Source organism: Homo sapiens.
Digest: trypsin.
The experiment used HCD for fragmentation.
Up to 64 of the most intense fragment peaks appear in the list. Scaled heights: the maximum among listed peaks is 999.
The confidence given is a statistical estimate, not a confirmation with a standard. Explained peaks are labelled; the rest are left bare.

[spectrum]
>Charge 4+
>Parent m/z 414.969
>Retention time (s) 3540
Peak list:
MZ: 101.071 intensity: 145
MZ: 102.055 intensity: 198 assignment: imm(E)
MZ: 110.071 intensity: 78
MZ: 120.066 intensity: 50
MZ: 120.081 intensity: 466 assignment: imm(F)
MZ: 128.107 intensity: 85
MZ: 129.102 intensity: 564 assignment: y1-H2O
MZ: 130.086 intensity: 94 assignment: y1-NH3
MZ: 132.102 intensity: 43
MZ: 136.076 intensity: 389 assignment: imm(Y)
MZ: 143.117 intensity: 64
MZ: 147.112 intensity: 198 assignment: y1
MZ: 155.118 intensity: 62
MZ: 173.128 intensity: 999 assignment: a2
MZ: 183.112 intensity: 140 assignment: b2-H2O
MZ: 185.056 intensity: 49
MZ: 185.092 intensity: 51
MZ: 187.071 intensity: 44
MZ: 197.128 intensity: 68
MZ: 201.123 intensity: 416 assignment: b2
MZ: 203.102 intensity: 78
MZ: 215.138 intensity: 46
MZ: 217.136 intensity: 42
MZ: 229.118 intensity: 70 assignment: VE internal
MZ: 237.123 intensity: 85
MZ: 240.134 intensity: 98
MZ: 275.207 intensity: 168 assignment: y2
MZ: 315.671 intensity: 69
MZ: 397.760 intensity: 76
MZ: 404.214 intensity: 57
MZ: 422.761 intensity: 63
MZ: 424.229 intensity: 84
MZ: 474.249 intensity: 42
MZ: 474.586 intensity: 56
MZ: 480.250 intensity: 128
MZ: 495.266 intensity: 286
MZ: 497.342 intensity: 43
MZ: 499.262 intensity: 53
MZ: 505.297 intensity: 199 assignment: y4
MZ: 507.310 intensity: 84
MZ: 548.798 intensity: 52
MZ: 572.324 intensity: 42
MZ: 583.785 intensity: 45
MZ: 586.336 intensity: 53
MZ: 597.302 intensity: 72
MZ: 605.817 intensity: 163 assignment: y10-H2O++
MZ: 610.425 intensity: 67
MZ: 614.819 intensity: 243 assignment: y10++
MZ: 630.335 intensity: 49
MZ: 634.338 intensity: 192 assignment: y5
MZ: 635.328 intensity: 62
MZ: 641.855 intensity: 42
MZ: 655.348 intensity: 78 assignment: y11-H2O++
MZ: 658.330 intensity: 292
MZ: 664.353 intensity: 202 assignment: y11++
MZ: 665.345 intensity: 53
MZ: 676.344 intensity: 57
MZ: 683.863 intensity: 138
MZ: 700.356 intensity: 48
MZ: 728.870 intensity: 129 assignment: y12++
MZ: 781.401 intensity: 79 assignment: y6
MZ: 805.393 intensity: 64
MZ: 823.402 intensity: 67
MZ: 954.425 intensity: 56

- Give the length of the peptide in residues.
  Peptide length = 14 residues.

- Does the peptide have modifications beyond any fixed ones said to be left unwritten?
  No, nothing to report.

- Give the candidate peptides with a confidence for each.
    TVEVGRAYFETEKK, 0.99